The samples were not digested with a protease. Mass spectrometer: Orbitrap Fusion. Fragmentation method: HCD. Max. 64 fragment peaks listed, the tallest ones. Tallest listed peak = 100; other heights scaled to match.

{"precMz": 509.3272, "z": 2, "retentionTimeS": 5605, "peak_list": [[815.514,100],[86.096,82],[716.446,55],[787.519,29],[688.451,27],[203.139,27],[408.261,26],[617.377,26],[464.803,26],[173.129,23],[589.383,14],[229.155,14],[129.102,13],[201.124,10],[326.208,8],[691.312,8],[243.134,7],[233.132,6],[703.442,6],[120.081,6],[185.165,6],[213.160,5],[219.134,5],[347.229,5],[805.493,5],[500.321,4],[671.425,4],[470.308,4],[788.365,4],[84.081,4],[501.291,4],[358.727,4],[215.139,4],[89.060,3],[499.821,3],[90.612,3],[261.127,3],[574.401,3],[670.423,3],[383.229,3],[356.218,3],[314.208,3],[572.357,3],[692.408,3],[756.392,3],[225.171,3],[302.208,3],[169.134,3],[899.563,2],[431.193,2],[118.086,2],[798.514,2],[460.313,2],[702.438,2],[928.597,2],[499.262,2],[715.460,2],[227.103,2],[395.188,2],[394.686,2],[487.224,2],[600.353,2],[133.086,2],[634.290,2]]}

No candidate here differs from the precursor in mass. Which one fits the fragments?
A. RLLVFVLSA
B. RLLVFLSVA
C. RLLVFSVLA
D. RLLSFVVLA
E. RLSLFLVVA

D, namely RLLSFVVLA.

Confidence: 95%
Peak annotations:
203.14 y2
302.21 y3
470.31 b4
617.38 b5
716.45 b6
358.73 b6²⁺
815.51 b7
408.26 b7²⁺
928.60 b8
464.80 b8²⁺
600.35 b5-NH3
589.38 a5
688.45 a6
787.52 a7
500.32 p-H2O²⁺
173.13 internal LS-CO
185.17 internal VL-CO
201.12 internal LS
213.16 internal VL
314.21 internal LLS
86.10 imm(L/I)
120.08 imm(F)